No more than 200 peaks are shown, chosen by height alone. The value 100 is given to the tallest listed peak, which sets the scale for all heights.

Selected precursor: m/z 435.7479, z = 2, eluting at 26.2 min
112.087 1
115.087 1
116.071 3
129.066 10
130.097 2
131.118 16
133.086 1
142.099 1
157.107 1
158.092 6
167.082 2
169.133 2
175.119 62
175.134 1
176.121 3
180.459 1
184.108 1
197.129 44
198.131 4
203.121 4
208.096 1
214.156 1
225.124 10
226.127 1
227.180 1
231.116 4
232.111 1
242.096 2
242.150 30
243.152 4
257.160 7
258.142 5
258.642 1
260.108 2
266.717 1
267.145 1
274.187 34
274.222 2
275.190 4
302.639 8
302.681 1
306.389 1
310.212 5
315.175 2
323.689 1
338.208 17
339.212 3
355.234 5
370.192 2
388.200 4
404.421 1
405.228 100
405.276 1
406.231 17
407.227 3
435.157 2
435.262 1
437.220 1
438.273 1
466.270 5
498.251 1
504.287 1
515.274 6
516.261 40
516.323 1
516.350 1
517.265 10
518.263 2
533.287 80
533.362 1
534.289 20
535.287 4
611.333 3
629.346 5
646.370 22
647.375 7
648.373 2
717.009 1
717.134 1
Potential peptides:
  (pyro)-QILQMVR	99%
Formula: C38H67N11O10S
Precursor error: +2.2 ppm
Taxon: Brachypodium distachyon
Ions assigned: 175.119: y_1, 274.187: y_2, 405.228: y_3, 533.287: y_4, 267.145: y_4^2+, 646.370: y_5, 323.689: y_5^2+, 225.124: b_2, 338.208: b_3, 466.270: b_4, 157.107: y_1-18, 158.092: y_1-17, 257.160: y_2-17, 388.200: y_3-17, 515.274: y_4-18, 516.261: y_4-17, 629.346: y_5-17, 315.175: y_5-17^2+, 208.096: b_2-17, 197.129: a_2, 310.212: a_3, 438.273: a_4, 203.121: MV-28 internal, 214.156: LQ-28 internal, 231.116: MV internal, 232.111: QM-28 internal, 242.150: LQ internal, 260.108: QM internal, 355.234: ILQ internal, 112.087: immonium R-17, 176.121: y_1 isotope, 198.131: a_2 isotope, 226.127: b_2 isotope, 243.152: LQ internal isotope, 275.190: y_2 isotope, 339.212: b_3 isotope, 406.231: y_3 isotope, 517.265: y_4-17 isotope, 534.289: y_4 isotope, 535.287: y_4 2nd isotope, 647.375: y_5 isotope, 648.373: y_5 2nd isotope

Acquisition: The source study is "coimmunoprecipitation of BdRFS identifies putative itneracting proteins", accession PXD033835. The sample material stems from Brachypodium distachyon. The sample: material: leaf; health: healthy; extract: co-immunoprecipitation eluate, in-gel trypsin digest. Protease: trypsin. MS instrument: Q Exactive HF | fragmentation: HCD.